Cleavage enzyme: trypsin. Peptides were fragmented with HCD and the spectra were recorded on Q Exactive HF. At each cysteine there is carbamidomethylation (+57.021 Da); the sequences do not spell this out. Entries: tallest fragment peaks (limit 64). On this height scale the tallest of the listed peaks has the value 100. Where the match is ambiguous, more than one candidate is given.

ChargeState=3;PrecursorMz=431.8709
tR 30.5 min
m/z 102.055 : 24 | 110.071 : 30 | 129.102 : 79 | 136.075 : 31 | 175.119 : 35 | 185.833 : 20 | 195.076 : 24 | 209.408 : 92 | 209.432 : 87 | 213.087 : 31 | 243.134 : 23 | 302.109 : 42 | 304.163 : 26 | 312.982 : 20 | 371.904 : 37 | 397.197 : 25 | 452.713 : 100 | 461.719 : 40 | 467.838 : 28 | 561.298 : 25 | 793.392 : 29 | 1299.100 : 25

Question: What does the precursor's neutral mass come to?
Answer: Evaluating 3 × (m/z − 1.00728) gives 1292.591 Da.

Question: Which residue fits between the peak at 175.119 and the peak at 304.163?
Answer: Delta = 129.044; match: glutamate (E) (residue mass 129.043).

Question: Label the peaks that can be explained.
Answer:
| m/z | ion |
|---|---|
| 452.713 | y7-H2O²⁺ |
| 461.719 | y7²⁺ |
| 175.119 | y1 |
| 793.392 | y6 |
| 304.163 | y2 |
| 561.298 | y4 |
| 397.197 | y6²⁺ |
| 102.055 | a1 |

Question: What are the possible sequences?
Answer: EEIETMKEER [very strong]

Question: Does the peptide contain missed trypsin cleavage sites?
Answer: 1 (after K7).

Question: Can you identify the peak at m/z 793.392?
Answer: m/z: 793.392 | Ion: y6 | Description: the last 6 residues (TMKEER), charge 1+